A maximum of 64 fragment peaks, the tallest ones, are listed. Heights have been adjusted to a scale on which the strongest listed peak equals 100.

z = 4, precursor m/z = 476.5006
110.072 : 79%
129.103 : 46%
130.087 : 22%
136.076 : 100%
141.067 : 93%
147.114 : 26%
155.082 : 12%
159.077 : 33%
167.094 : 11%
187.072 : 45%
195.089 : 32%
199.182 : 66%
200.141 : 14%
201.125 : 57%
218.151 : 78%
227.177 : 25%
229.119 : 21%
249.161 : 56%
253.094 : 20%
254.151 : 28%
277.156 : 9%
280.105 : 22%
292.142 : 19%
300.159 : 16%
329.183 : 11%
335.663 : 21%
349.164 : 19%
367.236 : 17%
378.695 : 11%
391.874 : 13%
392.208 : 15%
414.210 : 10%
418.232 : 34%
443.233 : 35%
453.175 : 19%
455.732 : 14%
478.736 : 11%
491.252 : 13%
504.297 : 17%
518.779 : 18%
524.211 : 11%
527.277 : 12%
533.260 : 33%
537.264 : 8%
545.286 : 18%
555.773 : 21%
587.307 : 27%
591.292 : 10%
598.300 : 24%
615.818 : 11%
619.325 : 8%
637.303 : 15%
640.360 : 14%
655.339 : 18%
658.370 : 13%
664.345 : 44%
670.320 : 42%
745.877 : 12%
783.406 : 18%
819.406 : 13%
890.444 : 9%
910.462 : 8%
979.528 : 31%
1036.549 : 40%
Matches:
1) ADIIYPGHGPVIHN[Deamidated]AEAK [almost certain]
Bonds covered: 14 of 17; Protein's organism: Homo sapiens; Residues whose order the peaks leave open: A1-D2, P10-V11, A15-E16
Ion assignments: 110.07 Imm-H | 129.10 y1-H2O | 130.09 y1-NH3 | 136.08 Imm-Y | 147.11 y1 | 155.08 int PG | 159.08 a2 | 167.09 int GH-CO | 187.07 b2 | 195.09 int GH | 199.18 int II-CO | 200.14 y2-H2O | 201.13 y2-NH3 | 218.15 y2 | 227.18 int II | 229.12 int DI | 249.16 int IY-CO | 253.09 int HN[Deamidated] | 254.15 int GPV | 277.16 int IY | 292.14 int PGH | 300.16 b3 | 329.18 y3-H2O | 335.66 y6^2 | 349.16 int PGHG | 367.24 int GPVI | 391.87 y11^3 | 392.21 y7^2 | 418.23 y4 | 443.23 y13^3 | 453.18 int HN[Deamidated]AE | 518.78 y10^2 | 533.26 y5 | 545.29 int PGHGPV | 587.31 y11^2 | 615.82 y12^2 | 664.35 y13^2 | 670.32 y6 | 745.88 y14^2 | 783.41 y7 | 979.53 y9 | 1036.55 y10

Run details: The sample material stems from Homo sapiens. Proteolysis: trypsin. Peptide fragmentation: HCD.